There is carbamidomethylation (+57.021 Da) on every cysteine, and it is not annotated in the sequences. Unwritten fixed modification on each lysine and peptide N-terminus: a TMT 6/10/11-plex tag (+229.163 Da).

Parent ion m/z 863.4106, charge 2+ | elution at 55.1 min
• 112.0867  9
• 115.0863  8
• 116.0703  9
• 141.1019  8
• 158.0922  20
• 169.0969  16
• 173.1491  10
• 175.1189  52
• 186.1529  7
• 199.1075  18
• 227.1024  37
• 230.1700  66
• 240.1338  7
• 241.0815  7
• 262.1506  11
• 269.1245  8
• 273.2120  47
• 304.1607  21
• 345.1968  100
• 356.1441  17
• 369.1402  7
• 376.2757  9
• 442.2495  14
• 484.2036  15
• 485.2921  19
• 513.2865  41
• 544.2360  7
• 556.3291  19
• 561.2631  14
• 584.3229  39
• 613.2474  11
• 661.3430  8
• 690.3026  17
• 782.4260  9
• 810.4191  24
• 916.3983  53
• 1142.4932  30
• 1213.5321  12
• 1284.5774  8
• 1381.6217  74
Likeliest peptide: DPAAPEPEEQEER (0.99)
Calculated mass: 1724.8056 Da; Bond coverage: 9 of 12; Protein match: Ubiquitin-conjugating enzyme E2 E3 (UBE2E3, Q969T4); Precursor neutral mass: 1724.807 Da
Fragment annotation: Imm-R-17 at 112.09, internal-PA-28 at 141.10, y1-17 at 158.09, internal-PA at 169.10, y1 at 175.12, internal-PE-28 at 199.11, internal-PE at 227.10, whole tag at 230.17, internal-PAA at 240.13, y2 at 304.16, b1 at 345.20, internal-EPE at 356.14, b2 at 442.25, internal-PEEQ at 484.20, a3 at 485.29, b3 at 513.29, y4-17 at 544.24, a4 at 556.33, y4 at 561.26, b4 at 584.32, internal-PEEQE at 613.25, y5 at 690.30, a6 at 782.43, b6 at 810.42, y7 at 916.40, y9 at 1142.49, y10 at 1213.53, y11 at 1284.58, y12 at 1381.62

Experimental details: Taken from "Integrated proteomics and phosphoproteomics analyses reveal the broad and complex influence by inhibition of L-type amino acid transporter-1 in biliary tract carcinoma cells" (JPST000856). Biological source: Homo sapiens. Sample details: strain: KKU-055; material: biliary tract cancer cells; extract: whole proteome. Protein cleavage by trypsin. MS used: Q Exactive.